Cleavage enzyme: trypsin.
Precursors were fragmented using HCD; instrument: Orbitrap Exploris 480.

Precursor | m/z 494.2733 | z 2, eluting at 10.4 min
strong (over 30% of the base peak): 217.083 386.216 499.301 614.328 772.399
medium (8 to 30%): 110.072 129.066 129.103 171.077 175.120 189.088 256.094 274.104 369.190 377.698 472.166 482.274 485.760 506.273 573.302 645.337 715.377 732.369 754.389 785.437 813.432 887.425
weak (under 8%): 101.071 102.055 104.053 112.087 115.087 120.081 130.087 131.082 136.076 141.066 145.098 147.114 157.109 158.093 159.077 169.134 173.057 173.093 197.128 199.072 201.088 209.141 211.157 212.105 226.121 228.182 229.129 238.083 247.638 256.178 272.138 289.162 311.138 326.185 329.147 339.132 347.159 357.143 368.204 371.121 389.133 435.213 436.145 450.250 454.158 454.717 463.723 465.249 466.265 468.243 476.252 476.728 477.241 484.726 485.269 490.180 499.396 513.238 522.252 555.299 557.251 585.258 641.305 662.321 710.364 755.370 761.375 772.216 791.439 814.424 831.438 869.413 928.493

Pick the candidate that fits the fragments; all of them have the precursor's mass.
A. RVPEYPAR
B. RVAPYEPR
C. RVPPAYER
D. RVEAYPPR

Answer: A, RVPEYPAR.

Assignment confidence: 99%
What each peak is:
102.055: E immonium
112.087: R-NH3 immonium
136.076: Y immonium
157.109: y1-H2O+
158.093: y1-NH3+
175.120: y1+
228.182: a2+
229.129: y2-NH3+
256.178: b2+
326.185: y3-NH3+
465.249: b4-NH3+
482.274: b4+
485.269: p-H2O++
485.760: p-NH3++
506.273: y4+
645.337: b5+
732.369: y6+
785.437: a7+
813.432: b7+
831.438: y7+
Further peaks fit a co-eluting peptide: TDGTDIPNR (2+, m/z 494.74): b2+ 217.083, b3+ 274.104, y2+ 289.162, y3+ 386.216, b5+ 490.180, y4+ 499.301, y5+ 614.328, y6+ 715.377, y7+ 772.399, y8+ 887.425